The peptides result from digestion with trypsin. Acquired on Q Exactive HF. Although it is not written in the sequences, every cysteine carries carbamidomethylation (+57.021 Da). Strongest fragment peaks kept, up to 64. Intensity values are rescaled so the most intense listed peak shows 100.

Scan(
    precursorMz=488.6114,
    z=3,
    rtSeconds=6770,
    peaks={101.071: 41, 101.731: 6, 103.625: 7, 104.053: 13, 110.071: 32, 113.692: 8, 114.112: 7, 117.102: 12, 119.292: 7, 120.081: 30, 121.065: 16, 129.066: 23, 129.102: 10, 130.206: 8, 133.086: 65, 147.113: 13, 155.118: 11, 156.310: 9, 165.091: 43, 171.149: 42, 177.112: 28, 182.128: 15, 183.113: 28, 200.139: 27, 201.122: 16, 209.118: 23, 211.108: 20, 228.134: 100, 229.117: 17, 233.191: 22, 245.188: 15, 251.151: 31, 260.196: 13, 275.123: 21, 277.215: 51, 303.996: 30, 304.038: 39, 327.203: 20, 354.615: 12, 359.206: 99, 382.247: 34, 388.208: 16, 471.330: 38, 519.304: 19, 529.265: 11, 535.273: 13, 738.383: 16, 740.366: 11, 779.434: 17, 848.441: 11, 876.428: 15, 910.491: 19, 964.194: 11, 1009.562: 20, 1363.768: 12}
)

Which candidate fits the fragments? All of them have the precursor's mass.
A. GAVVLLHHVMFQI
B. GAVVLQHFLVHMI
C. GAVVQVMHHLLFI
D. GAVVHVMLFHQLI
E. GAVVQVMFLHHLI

E, namely GAVVQVMFLHHLI.

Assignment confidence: 99%
Fragment annotation:
101.071  a2
104.053  imm M
110.071  imm H
120.081  imm F
129.066  b2
200.139  a3
228.134  b3
245.188  y2
327.203  b4
382.247  y3
388.208  int LHH
519.304  y4
910.491  y7
1009.562  y8